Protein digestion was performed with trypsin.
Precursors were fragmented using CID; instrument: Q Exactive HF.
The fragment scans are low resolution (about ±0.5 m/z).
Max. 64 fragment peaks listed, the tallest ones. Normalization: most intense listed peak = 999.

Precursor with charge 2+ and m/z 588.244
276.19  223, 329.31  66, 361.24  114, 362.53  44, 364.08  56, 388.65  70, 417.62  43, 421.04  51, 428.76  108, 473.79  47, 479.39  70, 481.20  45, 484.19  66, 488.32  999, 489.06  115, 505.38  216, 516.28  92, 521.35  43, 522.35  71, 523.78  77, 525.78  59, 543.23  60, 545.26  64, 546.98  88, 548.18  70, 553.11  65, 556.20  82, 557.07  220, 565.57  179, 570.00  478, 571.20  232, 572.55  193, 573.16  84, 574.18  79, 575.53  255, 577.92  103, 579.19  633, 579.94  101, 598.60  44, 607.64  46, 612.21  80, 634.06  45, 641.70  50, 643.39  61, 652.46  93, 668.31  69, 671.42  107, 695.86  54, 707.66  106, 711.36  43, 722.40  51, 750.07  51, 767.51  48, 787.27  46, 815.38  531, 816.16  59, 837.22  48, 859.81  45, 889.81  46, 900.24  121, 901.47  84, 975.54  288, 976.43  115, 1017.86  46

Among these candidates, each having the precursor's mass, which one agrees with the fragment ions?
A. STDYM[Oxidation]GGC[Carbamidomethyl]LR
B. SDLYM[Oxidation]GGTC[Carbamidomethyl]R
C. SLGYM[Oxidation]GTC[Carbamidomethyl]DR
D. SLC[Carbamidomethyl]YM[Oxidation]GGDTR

Answer: D (SLC[Carbamidomethyl]YM[Oxidation]GGDTR).

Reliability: 0.98
Fragment matches:
276.19 y2
361.24 b3
488.32 y8++
505.38 y5
579.19 precursor-H2O++
643.39 a5
652.46 y6
671.42 b5
767.51 b7-H2O
815.38 y7
900.24 b8
975.54 y8
976.43 y8 isotope